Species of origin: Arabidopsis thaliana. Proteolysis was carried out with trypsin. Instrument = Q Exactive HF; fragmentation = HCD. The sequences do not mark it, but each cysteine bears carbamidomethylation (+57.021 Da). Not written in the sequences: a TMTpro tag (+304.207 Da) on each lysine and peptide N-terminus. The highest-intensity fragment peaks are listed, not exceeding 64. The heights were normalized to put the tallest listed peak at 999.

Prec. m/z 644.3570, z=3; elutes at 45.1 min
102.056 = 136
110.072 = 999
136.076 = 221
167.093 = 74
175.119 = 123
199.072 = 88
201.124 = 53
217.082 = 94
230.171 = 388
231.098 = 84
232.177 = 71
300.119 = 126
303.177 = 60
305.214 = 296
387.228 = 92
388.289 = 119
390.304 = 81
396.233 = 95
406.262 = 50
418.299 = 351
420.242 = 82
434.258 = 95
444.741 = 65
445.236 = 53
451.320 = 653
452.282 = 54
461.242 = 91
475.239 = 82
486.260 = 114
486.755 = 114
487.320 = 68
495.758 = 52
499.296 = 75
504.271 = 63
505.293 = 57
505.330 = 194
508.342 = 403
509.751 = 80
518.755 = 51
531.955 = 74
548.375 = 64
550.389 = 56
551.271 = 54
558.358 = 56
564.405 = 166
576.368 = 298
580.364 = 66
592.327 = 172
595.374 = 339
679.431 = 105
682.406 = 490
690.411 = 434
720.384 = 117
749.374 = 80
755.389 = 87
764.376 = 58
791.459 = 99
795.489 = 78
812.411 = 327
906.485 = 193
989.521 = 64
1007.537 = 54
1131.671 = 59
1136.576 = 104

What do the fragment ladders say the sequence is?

With a charge of 3+, the precursor at m/z 644.3570 amounts to 1930.049 Da as a neutral molecule.

y series read C-terminus first; origin at water plus a proton (19.018):
y1 451.320: +432.302 = K(+304.21)
y2 508.342: +57.022 = G
y3 595.374: +87.032 = S
y4 682.406: +87.032 = S
y5 795.489: +113.083 = L/I
Whole peptide (MH+) minus the last y ion: 1135.57 = a stretch that the mass alone does not identify

b series, read from the N-terminus, beginning at a proton (1.007):
b1 418.299: +417.292 = L/I with the terminal +304.21
b2 505.330: +87.031 = S
b3 576.368: +71.038 = A
b4 690.411: +114.043 = N
b5 791.459: +101.048 = T
b6 906.485: +115.026 = D
b7 1007.537: +101.052 = T
b8 1136.576: +129.039 = E

Spectrum assigned to ISANTDTEISSGK (calc. 1930.050 Da). The mass differences alone cannot distinguish L from I.

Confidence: secure, 99%
Fragment assignments:
451.320,y1
682.406,y4
690.411,b4
508.342,y2
418.299,b1
595.374,y3
576.368,b3
305.214,intact tag
505.330,b2
906.485,b6
102.056,imm(E)
1136.576,b8
791.459,b5
217.082,internal TD
199.072,internal TD-H2O
231.098,internal TE
390.304,a1
795.489,y5
487.320,b2-H2O
989.521,b7-H2O
548.375,a3
558.358,b3-H2O
1007.537,b7
201.124,internal IS
Looks chimeric with: EASYGHSTLDIK (3+), giving b2 505.293, y2 564.405, b3 592.327, y3 679.431, b4 755.389, b5 812.411